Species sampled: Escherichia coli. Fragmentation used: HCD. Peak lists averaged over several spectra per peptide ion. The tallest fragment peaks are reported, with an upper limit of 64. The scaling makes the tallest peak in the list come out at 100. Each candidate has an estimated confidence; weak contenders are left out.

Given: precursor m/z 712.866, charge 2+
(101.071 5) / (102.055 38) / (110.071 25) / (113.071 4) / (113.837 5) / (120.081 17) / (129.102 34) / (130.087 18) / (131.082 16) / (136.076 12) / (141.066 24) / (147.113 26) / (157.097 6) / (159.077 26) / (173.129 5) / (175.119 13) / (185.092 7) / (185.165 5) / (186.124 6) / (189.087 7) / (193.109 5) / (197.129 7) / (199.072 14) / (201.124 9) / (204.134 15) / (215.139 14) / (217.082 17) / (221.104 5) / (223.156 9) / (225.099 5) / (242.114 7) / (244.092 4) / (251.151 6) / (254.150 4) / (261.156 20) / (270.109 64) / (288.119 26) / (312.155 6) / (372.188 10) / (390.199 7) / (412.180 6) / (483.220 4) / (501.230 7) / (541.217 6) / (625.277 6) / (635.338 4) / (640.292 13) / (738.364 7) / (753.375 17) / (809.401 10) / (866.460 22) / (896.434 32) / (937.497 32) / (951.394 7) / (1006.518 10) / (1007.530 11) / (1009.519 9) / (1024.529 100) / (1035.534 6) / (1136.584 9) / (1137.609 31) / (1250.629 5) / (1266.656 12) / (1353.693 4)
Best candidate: ASEISALIVEEGGK + a sodium ion in place of a proton (+21.982 Da) (site open) (near certain)
Protein's organism: Escherichia coli
Fragment ions:
* 147.11 = y1 +K
* 204.13 = y2 +G
* 261.16 = y3 +G
* 390.20 = y4 +E
* 541.22 = y5 +E(na)
* 640.29 = y6 +V
* 753.38 = y7 +I
* 866.46 = y8 +L
* 937.50 = y9 +A
* 1024.53 = y10 +S
* 1137.61 = y11 +I
* 1266.66 = y12 +E
* 1353.69 = y13 +S
* 159.08 = b2 +AS
* 288.12 = b3 +E
* 1035.53 = b10
* 129.10 = y1-H2O
* 130.09 = y1-NH3
* 186.12 = y2-H2O
* 372.19 = y4-H2O
* 1006.52 = y10-H2O
* 141.07 = b2-H2O
* 270.11 = b3-H2O
* 131.08 = a2
* 1007.53 = a10
* 173.13 = int. IS-CO
* 189.09 = int. SE-CO
* 199.07 = int. SE-H2O
* 201.12 = int. IS
* 217.08 = int. SE
* 244.09 = int. EGG
* 102.06 = imm. E